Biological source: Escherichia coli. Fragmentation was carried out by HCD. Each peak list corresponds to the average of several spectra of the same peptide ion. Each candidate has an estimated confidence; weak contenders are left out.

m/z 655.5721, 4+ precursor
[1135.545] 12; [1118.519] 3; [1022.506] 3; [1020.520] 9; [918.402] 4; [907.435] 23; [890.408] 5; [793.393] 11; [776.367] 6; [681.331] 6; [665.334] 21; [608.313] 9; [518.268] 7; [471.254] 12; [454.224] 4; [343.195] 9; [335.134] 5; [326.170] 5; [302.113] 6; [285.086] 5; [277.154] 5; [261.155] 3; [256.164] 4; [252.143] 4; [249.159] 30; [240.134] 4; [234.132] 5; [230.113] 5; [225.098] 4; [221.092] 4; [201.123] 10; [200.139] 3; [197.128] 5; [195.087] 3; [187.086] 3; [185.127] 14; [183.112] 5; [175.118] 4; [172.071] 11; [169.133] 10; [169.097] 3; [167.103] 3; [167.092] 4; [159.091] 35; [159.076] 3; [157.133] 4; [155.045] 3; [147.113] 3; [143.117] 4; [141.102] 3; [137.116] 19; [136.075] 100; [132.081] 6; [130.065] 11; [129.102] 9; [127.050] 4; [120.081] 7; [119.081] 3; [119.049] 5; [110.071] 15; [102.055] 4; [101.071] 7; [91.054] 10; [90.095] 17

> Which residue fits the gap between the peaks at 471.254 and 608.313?
The gap is 137.059, which matches histidine (H), residue mass 137.059.

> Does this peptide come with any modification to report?
Yes. Reportable: a heavy SILAC label on K7 and a heavy SILAC label on R23.

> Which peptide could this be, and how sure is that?
1) LYGNLDK[Label:13C(6)15N(2)]TQADAWDINQGHQSAR[Label:13C(6)15N(4)] - very strong, 99%

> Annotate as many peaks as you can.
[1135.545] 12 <y10>; [1118.519] 3 <y10-NH3>; [1022.506] 3 <unknown>; [1020.520] 9 <y9>; [918.402] 4 <unknown>; [907.435] 23 <y8>; [890.408] 5 <y8-NH3>; [793.393] 11 <y7>; [776.367] 6 <y7-NH3>; [681.331] 6 <unknown>; [665.334] 21 <y6>; [608.313] 9 <y5>; [518.268] 7 <unknown>; [471.254] 12 <y4>; [454.224] 4 <y8²⁺>; [343.195] 9 <y3>; [335.134] 5 <internal YGN>; [326.170] 5 <y3-NH3>; [302.113] 6 <internal WD>; [285.086] 5 <unknown>; [277.154] 5 <b2>; [261.155] 3 <unknown>; [256.164] 4 <y2>; [252.143] 4 <internal DK[Label:13C(6)15N(2)]>; [249.159] 30 <a2>; [240.134] 4 <unknown>; [234.132] 5 <unknown>; [230.113] 5 <internal TQ>; [225.098] 4 <unknown>; [221.092] 4 <internal YG>; [201.123] 10 <unknown>; [200.139] 3 <unknown>; [197.128] 5 <unknown>; [195.087] 3 <internal GH>; [187.086] 3 <unknown>; [185.127] 14 <y1>; [183.112] 5 <unknown>; [175.118] 4 <unknown>; [172.071] 11 <internal GN>; [169.133] 10 <unknown>; [169.097] 3 <unknown>; [167.103] 3 <unknown>; [167.092] 4 <internal GH-CO>; [159.091] 35 <immonium W>; [159.076] 3 <internal SA>; [157.133] 4 <unknown>; [155.045] 3 <unknown>; [147.113] 3 <unknown>; [143.117] 4 <unknown>; [141.102] 3 <unknown>; [137.116] 19 <unknown>; [136.075] 100 <immonium Y>; [132.081] 6 <unknown>; [130.065] 11 <unknown>; [129.102] 9 <unknown>; [127.050] 4 <unknown>; [120.081] 7 <unknown>; [119.081] 3 <unknown>; [119.049] 5 <unknown>; [110.071] 15 <immonium H>; [102.055] 4 <unknown>; [101.071] 7 <immonium Q>; [91.054] 10 <unknown>; [90.095] 17 <unknown>

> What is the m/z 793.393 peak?
You are looking at y7 at m/z 793.393, which corresponds to the last 7 residues (QGHQSAR), charge 1+.

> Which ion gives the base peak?
m/z 136.075: immonium Y, the immonium ion of tyrosine.